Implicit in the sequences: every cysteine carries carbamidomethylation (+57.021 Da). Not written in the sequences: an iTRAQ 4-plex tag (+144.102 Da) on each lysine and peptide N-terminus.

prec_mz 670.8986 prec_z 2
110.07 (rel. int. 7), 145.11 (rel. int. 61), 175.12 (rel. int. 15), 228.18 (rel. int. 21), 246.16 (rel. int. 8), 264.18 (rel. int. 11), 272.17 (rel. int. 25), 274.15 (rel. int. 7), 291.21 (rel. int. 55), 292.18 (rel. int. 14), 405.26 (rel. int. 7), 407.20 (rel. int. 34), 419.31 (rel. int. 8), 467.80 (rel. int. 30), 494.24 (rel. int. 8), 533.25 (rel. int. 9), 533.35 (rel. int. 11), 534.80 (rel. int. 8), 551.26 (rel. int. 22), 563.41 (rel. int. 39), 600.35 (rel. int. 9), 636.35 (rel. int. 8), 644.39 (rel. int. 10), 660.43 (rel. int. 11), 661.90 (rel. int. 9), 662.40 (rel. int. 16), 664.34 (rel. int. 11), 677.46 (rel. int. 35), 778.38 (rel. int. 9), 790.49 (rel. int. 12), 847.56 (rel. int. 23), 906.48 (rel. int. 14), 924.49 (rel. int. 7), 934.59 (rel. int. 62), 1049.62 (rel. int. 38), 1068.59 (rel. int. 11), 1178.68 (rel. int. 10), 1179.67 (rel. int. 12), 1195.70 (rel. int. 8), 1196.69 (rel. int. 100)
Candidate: FDSGLNKK
Certainty: near certain, 99%
Modifications: only the fixed ones; Molecular formula: C52[13C]9H101N14[15N]3O16; Calculated monoisotopic mass: 1339.7825 Da; Precursor error: +0.1 ppm; Bonds covered: 7 of 7; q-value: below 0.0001; Source protein: Sodium/potassium-transporting ATPase subunit beta-3 (Atp1b3, P97370); Observed mass: 1339.783 Da
Peaks accounted for:
145.11,whole tag
264.18,a1
291.21,y1
292.18,b1
407.20,b2
467.80,y6++
494.24,b3
533.25,b4-H2O
551.26,b4
563.41,y2
636.35,a5
660.43,y3-NH3
661.90,prec-H2O++
664.34,b5
677.46,y3
778.38,b6
847.56,y5
934.59,y6
1049.62,y7

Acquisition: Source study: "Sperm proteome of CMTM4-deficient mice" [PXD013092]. Material from Mus musculus was analysed. Recorded for this sample: material: sperm; itraq mix: Cmtm4 knockout and wild type. The protein sample was treated with trypsin for digestion. Instrument | Q Exactive.